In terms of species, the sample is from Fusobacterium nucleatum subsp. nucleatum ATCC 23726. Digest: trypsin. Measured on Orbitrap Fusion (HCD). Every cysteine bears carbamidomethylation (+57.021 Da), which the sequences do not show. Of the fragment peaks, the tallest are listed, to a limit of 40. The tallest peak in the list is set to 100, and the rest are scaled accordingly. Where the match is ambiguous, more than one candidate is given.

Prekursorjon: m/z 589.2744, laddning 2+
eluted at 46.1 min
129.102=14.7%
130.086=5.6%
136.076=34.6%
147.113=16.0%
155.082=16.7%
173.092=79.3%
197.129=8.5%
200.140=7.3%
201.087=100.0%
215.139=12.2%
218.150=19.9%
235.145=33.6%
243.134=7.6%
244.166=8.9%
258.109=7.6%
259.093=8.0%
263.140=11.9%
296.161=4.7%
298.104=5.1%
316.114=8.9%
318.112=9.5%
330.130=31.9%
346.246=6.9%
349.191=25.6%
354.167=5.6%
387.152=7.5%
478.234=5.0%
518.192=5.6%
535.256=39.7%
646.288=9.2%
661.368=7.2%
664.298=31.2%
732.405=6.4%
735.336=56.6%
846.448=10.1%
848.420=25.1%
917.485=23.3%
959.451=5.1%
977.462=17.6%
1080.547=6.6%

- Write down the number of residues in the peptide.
  11 residues in total.

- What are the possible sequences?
  #1 AEELAEGEMAK 99%

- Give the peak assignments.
  129.102  y(1)-H2O
130.086  y(1)-NH3
147.113  y(1)
173.092  a(2)
200.140  y(2)-H2O
201.087  b(2)
215.139  internal-EL-CO
218.150  y(2)
243.134  internal-EL
258.109  internal-AEG
259.093  internal-EE
298.104  internal-EGE-H2O
316.114  internal-EGE
318.112  internal-GEM
330.130  b(3)
349.191  y(3)
387.152  internal-AEGE
478.234  y(4)
535.256  y(5)
646.288  y(6)-H2O
664.298  y(6)
735.336  y(7)
848.420  y(8)
959.451  y(9)-H2O
977.462  y(9)

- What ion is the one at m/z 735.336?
  Ion y(7) is the peak at m/z 735.336: the last 7 residues (AEGEMAK), charge 1+.